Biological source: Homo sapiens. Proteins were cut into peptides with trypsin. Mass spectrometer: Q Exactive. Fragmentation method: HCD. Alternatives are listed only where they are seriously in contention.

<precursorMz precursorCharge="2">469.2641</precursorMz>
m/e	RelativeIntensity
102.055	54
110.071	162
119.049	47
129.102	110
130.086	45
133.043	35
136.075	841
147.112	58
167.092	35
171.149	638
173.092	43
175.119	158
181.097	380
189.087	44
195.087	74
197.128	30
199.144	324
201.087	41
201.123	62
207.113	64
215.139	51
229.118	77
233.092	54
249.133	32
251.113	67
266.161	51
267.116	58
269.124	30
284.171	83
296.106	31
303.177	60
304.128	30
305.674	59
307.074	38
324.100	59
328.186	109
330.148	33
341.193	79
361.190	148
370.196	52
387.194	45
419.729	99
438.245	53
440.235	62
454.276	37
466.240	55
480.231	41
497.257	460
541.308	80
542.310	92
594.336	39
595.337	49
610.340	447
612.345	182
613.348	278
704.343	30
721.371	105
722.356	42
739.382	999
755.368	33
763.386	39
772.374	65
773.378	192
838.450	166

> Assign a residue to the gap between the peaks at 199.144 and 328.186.
Between the peaks lies a gap of 129.042, matching glutamate (E), for which the residue mass is 129.043.

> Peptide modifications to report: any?
Nope.

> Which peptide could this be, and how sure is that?
VVEIGHQR
Chance of being right: 0.99

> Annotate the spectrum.
y1	175.12
y2	303.18
y3	440.24
y4	497.26
y4²⁺	249.13
y5	610.34
y5²⁺	305.67
y6	739.38
y6²⁺	370.20
y7	838.45
y7²⁺	419.73
b2	199.14
b3	328.19
y4-NH3	480.23
y6-H2O	721.37
y6-NH3	722.36
y6-H2O²⁺	361.19
a2	171.15
internal GH-CO	167.09
internal GH	195.09
internal VE-CO	201.12
internal VE	229.12
immonium E	102.06
immonium H	110.07
Another precursor seems to contribute: YC(cam)ASLGHK (2+, m/z 468.22): y1 147.11, y2 284.17, b2 324.10, y3 341.19, y4 454.28, y5 541.31, y6 612.35, y7 772.37